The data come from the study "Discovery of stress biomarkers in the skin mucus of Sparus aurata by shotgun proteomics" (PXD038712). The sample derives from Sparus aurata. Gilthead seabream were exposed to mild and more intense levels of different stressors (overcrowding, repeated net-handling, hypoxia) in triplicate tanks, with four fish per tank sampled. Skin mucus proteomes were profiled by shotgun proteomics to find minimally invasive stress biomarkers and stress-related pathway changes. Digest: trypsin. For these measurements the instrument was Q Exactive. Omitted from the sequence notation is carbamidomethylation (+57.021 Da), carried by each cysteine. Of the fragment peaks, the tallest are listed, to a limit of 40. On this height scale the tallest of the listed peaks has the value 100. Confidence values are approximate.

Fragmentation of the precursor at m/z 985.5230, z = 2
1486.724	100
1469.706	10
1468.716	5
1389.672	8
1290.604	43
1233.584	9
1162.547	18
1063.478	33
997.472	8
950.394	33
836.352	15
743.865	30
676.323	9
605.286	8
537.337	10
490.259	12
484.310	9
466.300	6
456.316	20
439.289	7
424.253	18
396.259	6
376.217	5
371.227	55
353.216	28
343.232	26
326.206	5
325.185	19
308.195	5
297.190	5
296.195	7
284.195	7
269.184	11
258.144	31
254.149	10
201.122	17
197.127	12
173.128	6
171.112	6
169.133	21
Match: ISLGLPVGAVINCADNTGAK [almost certain, 99%]
Mods: only the fixed ones | Molecular formula: C84H144N24O28S | Precursor error: +0.6 ppm | Intensity explained: 93% | Bonds covered: 14 of 19 | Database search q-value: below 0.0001 | Neutral mass: 1969.031 Da | Residues whose order the peaks leave open: I1-S2, L3-G4, T17-K20
Fragment assignments: y15 1486.724, b4 371.227, y13 1290.604, y9 950.394, y10 1063.478, y3-NH3 258.144, y15++ 743.865, b4-H2O 353.216, a4 343.232, PV-CO internal 169.133, a5 456.316, PVGA internal 325.185, PVGAV internal 424.253, y11 1162.547, b2 201.122, y8 836.352, y5 490.259, PV internal 197.127, PVG internal 254.149, PVGAVI internal 537.337, y15-NH3 1469.706, b5 484.310, y7 676.323, y12 1233.584, y14 1389.672, y6 605.286, b3-H2O 296.195, LGL internal 284.195, a2 173.128, b5-H2O 466.300, LG internal 171.112, y4 376.217, y15-H2O 1468.716